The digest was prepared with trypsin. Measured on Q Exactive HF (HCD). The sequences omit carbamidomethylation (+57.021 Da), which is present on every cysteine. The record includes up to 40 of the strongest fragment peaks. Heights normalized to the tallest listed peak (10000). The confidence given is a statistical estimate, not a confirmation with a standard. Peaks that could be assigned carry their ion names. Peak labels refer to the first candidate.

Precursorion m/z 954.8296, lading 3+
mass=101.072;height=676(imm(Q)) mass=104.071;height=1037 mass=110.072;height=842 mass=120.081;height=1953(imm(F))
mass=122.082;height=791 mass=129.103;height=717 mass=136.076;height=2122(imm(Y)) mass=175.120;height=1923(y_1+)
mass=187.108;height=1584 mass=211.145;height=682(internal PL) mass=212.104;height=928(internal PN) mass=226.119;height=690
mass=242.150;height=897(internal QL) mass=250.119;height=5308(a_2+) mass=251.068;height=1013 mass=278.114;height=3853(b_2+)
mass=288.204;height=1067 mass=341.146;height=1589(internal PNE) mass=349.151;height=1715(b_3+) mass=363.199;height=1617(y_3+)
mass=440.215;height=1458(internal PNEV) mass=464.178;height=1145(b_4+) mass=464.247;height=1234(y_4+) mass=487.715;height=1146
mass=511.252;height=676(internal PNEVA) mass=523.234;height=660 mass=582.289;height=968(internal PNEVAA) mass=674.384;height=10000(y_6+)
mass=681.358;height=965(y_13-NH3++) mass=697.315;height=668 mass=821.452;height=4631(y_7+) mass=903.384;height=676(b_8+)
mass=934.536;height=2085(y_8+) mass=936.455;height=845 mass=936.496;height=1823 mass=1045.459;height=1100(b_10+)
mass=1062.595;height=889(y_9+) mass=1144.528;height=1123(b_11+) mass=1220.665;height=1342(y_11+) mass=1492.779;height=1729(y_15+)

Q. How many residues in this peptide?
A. The peptide has 28 residues.

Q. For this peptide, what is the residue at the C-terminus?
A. Arginine [R].

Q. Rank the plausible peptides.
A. NYADPNEVAAVILGGGTGTQLFPLTSTR
Certainty: 99%
Other contenders: none in contention

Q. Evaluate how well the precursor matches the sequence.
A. Taking 954.8259 as the calculated m/z, the error equals +3.9 ppm.

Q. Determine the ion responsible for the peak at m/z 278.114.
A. The peak at m/z 278.114 is b_2+: the first 2 residues (NY), charge 1+.

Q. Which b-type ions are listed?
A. b2, b3, b4, b8, b10 and b11.

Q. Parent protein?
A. Glucose-1-phosphate adenylyltransferase large subunit, chloroplastic/amyloplastic (AGP-L, P12299, Triticum aestivum), residues 83 to 110; it is shared, with other genes numbering 5.